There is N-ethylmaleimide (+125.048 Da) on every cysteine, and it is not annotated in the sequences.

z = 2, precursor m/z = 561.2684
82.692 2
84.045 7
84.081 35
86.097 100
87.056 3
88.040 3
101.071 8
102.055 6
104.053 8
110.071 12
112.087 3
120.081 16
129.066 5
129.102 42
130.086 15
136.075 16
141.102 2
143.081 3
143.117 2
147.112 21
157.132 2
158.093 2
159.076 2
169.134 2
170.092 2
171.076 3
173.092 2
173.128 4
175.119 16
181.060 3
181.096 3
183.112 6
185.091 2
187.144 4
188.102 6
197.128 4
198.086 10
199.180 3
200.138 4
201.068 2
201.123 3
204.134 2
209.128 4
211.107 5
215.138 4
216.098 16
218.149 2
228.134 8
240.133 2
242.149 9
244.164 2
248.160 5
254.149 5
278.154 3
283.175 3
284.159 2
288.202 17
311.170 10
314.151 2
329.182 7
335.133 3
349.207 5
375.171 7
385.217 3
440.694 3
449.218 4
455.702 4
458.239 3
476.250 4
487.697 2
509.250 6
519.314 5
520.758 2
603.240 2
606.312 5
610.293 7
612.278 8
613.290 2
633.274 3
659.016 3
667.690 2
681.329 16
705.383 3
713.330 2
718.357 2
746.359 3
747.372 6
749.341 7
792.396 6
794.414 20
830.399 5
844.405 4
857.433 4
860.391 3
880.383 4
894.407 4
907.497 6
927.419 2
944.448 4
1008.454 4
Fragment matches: Imm-K-17 at 84.081; Imm-L/I at 86.097; Imm-N at 87.056; Imm-M at 104.053; y1-18 at 129.102; y1-17 at 130.086; y1 at 147.112; a2 at 200.138; b2-17 at 211.107; b2 at 228.134; y2 at 248.160; b3-64 at 311.170; y3 at 349.207; b3 at 375.171; y5 at 519.314; y6 at 747.372; y7 at 894.407; y8-64 at 944.448; y8 at 1008.454
ID: INM[Oxidation]CGLTTK
Match confidence: very strong, 99%
Molecular formula: C46H80N12O16S2 | Calculated mass: 1120.5257 Da | Precursor error: -3.0 ppm | Share of listed intensity explained: 42% | Bond coverage: 7 of 8 | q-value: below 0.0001 | From protein: Aspartate aminotransferase, cytoplasmic (Got1, P13221) | Observed mass: 1120.522 Da | Order not fixed by the main ion series: G5-L6
Probable second peptide in the scan: NTIIATGGYGR/2 at m/z 561.80, with y1 at 175.119; b2 at 216.098; b3 at 329.182; y5 at 509.250; y6 at 610.293; y7 at 681.329; y8 at 794.414; y9 at 907.497

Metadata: The sample material stems from Rattus norvegicus. Sample details: material: cardiac mitochondria; treatment: ex vivo ischemia-reperfusion; medium: hyperglycemic Krebs-Henseleit buffer. Digested with trypsin. Spectra from Q Exactive HF.